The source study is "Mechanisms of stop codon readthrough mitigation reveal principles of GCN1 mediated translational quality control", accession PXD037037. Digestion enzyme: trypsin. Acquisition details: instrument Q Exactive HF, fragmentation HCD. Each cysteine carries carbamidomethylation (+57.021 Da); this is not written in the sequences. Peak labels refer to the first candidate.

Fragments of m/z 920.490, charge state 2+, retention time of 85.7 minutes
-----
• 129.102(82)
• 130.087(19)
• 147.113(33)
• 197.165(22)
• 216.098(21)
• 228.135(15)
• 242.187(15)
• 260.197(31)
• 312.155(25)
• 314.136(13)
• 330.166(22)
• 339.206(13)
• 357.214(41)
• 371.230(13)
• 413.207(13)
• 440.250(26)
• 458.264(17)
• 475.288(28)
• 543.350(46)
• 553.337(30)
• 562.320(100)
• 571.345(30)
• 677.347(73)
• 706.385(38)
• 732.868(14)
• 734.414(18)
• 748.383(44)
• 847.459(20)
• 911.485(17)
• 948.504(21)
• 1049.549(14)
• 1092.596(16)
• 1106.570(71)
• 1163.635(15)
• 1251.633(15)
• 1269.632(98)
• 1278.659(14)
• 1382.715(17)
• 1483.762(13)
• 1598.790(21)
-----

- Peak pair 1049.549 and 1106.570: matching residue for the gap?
  With a residue mass of 57.021, glycine (G) matches the gap of 57.021.

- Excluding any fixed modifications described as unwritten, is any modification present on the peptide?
  Reportable modification: yes; deamidation on N12.

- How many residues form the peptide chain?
  It contains 17 residues.

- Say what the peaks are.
  147.113 y(1)+ +K | 260.197 y(2)+ +L | 475.288 y(4)+ +SQ | 562.320 y(5)+ +S | 677.347 y(6)+ +N(+0.98) | 748.383 y(7)+ +A | 847.459 y(8)+ +V | 948.504 y(9)+ +T | 1049.549 y(10)+ +T | 1106.570 y(11)+ +G | 1269.632 y(12)+ +Y | 1382.715 y(13)+ +I | 1483.762 y(14)+ +T | 1598.790 y(15)+ +D | 242.187 b(2)+ +KL | 357.214 b(3)+ +D | 458.264 b(4)+ +T | 571.345 b(5)+ +I | 734.414 b(6)+ +Y | 1092.596 b(10)+ | 1163.635 b(11)+ +A | 1278.659 b(12)+ +N(+0.98) | 129.102 y(1)-H2O+ | 130.087 y(1)-NH3+ | 371.230 y(3)-NH3+ | 1251.633 y(12)-H2O+ | 339.206 b(3)-H2O+ | 440.250 b(4)-H2O+ | 553.337 b(5)-H2O+ | 543.350 a(5)+ | 911.485 precursor-H2O++ | 216.098 internal SQ | 312.155 internal LDT-H2O | 330.166 internal LDT

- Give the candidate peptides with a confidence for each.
  1) KLDTIYGTTVAN(+0.98)SSQLK (very strong)

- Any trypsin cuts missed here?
  Yes; the enzyme missed 1, after K1.

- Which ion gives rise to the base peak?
  You are looking at y(5)+ at m/z 562.320, which corresponds to the last 5 residues (SSQLK), charge 1+.